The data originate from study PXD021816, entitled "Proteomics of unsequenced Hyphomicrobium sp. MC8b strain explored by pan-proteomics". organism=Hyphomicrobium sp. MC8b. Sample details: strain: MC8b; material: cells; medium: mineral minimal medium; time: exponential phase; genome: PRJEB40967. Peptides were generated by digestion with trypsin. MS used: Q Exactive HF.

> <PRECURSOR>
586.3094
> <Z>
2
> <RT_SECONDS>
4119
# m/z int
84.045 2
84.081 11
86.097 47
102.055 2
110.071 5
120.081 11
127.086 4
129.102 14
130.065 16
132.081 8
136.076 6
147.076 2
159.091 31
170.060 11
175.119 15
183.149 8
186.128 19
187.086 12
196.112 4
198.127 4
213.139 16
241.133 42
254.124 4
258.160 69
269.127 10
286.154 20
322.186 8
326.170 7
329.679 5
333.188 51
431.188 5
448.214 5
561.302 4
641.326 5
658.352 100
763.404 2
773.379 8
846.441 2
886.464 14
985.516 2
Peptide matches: {"WVIDPIDGTR": "almost certain, 99%"}
Modifications: none
Share of listed intensity explained: 63%
Backbone bonds with an ion: 7 of 9
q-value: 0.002
Peptide ends: one end was not made by the enzyme
Stretches of unproven order: W1-V2, G8-T9
Fragment ions: 175.12: y1, 333.19: y3, 448.21: y4, 561.30: y5, 658.35: y6, 329.68: y6^2+, 773.38: y7, 886.46: y8, 286.15: b2, 431.19: y4-NH3, 641.33: y6-NH3, 258.16: a2, 326.17: internal-IDP, 86.10: imm(L/I), 159.09: imm(W)